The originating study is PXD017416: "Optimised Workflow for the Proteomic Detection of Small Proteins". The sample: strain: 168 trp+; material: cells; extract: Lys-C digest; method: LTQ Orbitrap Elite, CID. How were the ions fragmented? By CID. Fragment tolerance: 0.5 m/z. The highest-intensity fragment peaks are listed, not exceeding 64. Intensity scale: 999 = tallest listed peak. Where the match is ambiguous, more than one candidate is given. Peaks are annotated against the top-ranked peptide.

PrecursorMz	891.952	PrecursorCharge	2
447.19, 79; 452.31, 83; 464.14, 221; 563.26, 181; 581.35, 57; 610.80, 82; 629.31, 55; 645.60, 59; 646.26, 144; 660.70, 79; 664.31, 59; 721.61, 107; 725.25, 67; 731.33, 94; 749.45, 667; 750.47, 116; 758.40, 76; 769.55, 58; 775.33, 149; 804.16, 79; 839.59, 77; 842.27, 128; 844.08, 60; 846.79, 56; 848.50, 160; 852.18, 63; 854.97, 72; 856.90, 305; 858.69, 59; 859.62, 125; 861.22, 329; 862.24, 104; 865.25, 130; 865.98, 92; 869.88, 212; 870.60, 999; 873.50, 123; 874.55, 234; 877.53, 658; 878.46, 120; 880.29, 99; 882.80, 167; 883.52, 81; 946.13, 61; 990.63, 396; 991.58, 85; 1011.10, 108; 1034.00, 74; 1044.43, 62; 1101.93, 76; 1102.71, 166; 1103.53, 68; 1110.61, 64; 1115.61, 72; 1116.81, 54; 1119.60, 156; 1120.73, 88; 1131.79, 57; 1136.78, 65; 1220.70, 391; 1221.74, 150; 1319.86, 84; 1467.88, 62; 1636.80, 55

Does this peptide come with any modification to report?
Yes, carbamylation on the N-terminus.

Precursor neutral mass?
(m/z − 1.00728) × 2 = 1781.889 Da.

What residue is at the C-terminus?
Lysine (K)

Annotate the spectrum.
y7	749.45
y8	877.53
y9	990.63
y11	1220.70
b4	464.14
b5	563.26
prec-H2O++	882.80
y10-NH3	1102.71
y10	1119.60
y11 M+1	1221.74
b7-H2O	775.33
b6-H2O	646.26
y15++	842.27
y8 M+1	878.46
y7 M+1	750.47
y7-H2O	731.33
y10 M+1	1120.73
y9 M+1	991.58
y12	1319.86
y4	452.31
y11++	610.80
b4-NH3	447.19
y10-NH3 M+1	1103.53
b6	664.31
y5	581.35
b10	1131.79
b15	1636.80

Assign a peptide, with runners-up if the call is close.
(carb)-GSFEVTEIKPAEGFTK
ID confidence: probable, 85%
Other possibilities: another sequence or form - outside chance, 15%

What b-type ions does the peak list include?
b4, b5, b6, b10 and b15.

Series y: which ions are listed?
y4, y5, y7, y8, y9, y10, y11, y12 and y15.

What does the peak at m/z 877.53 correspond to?
The ion observed at m/z 877.53 is y8. It represents the last 8 residues (KPAEGFTK), charge 1+.